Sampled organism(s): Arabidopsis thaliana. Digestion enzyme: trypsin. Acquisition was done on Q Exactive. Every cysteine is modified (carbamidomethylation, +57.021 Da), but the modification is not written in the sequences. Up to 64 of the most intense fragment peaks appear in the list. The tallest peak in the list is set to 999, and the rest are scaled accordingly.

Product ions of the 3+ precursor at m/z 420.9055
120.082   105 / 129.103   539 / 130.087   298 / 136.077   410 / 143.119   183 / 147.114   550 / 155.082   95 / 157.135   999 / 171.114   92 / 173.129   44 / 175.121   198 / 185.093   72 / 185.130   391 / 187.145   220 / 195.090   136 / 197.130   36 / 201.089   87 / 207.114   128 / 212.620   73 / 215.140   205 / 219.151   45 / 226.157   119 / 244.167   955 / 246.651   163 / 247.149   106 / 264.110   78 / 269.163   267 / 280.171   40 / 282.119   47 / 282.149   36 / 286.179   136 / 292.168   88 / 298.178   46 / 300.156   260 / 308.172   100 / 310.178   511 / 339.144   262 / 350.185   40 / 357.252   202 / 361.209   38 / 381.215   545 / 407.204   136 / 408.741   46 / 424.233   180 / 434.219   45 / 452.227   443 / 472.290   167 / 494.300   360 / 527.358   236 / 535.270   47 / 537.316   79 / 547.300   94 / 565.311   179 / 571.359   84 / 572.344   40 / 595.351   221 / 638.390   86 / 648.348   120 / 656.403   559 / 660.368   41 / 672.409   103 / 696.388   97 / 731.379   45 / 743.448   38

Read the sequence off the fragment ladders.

The precursor m/z of 420.9055 at charge 3+ translates to a neutral mass of 1259.695 Da.

With water plus a proton (19.018) as the starting point, the y ladder from the C-terminus reads:
y1 147.114: +128.096 = K
y2 310.178: +163.064 = Y
y3 381.215: +71.037 = A
y4 494.300: +113.085 = L/I
y5 595.351: +101.051 = T
y6 696.388: +101.037 = T
Going from the last y ion to the whole peptide (MH+): 564.31 = a gap of unknown composition

Start at 1.007 (a proton) and follow the b series from the N-terminus:
b(n) 282.119: +281.112 = a gap of unknown composition
b(n) 339.144: +57.025 = G
b(n) 452.227: +113.083 = L/I
b(n) 565.311: +113.084 = L/I

These singly charged ions give only part of the sequence: <gap 281.112>GLLTTLAYK. I and L are not distinguished.

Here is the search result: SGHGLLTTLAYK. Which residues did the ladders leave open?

281.112: SGH, 281.112 by calculation
Whole peptide: calculated 1259.687 Da, measured 1259.695.

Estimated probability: 0.99
Assigned peaks: {"147.114": "y1", "310.178": "y2", "381.215": "y3", "494.300": "y4", "595.351": "y5", "298.178": "y5^2", "696.388": "y6", "282.119": "b3", "339.144": "b4", "452.227": "b5", "565.311": "b6", "129.103": "y1-18", "130.087": "y1-17", "292.168": "y2-18", "264.110": "b3-18", "434.219": "b5-18", "547.300": "b6-18", "648.348": "b7-18", "424.233": "a5", "537.316": "a6", "286.179": "int. TLA", "308.172": "int. HGL", "136.077": "imm Y"}